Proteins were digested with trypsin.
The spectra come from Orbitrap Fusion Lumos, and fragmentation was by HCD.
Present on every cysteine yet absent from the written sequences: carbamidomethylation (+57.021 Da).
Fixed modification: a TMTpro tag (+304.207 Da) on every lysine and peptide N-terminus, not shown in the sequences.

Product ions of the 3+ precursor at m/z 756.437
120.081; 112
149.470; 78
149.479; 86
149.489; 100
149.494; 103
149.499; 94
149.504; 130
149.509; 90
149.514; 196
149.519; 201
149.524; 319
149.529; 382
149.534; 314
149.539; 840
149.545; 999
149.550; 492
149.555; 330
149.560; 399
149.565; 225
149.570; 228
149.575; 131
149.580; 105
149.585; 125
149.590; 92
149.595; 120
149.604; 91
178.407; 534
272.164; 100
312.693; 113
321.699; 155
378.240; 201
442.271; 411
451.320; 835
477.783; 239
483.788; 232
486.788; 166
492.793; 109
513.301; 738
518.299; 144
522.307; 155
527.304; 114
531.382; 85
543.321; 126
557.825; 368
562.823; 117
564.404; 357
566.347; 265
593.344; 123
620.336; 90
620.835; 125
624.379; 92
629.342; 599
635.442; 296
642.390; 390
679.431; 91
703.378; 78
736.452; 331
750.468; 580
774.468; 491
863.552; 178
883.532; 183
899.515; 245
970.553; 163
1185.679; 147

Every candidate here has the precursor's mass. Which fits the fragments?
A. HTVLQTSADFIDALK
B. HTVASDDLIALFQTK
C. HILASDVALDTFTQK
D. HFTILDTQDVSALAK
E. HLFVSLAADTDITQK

A
Matched b and y ions: 14 for A, 6 for B, 2 for C, 3 for D and 2 for E.

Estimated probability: 99%
Peak annotations:
- y1, 451.32
- y2, 564.40
- y3, 635.44
- y4, 750.47
- y5, 863.55
- b1, 442.27
- b2, 543.32
- b2²⁺, 272.16
- b3, 642.39
- b3²⁺, 321.70
- b4²⁺, 378.24
- b5, 883.53
- b6²⁺, 492.79
- b9²⁺, 629.34
- b3-H2O, 624.38
- b3-H2O²⁺, 312.69
- b6-H2O²⁺, 483.79
- b7-H2O²⁺, 527.30
- b8-H2O²⁺, 562.82
- b9-H2O²⁺, 620.34
- imm(F), 120.08
- b9-H2O²⁺+i, 620.84